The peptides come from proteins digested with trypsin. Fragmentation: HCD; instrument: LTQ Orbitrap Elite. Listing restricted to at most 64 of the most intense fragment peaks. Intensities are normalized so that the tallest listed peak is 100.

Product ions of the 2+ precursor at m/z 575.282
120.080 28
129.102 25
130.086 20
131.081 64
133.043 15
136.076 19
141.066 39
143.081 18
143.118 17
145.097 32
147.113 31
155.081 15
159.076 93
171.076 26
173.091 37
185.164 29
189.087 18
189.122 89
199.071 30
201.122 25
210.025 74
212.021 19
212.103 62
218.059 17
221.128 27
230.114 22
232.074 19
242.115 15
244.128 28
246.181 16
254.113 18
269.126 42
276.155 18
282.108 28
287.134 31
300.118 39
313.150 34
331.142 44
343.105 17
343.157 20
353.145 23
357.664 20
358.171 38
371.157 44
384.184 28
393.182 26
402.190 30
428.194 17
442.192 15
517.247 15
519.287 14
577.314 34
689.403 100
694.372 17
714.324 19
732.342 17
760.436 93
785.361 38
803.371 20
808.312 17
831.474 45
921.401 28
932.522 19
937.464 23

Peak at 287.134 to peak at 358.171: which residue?
The spacing of 71.037 matches alanine (A), whose residue mass is 71.037.

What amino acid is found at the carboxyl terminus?
Valine, V.

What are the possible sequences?
GTQAC(cam)ITAASAV
Reliability: secure, 99%

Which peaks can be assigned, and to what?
{"131.081": "a2", "133.043": "imm(C(cam))", "141.066": "b2-H2O", "159.076": "b2", "189.122": "y2", "212.103": "internal-AAS-H2O", "230.114": "internal-AAS", "244.128": "internal-TAA", "269.126": "b3-H2O", "276.155": "y3", "287.134": "b3", "358.171": "b4", "714.324": "b7-H2O", "785.361": "b8-H2O", "803.371": "b8"}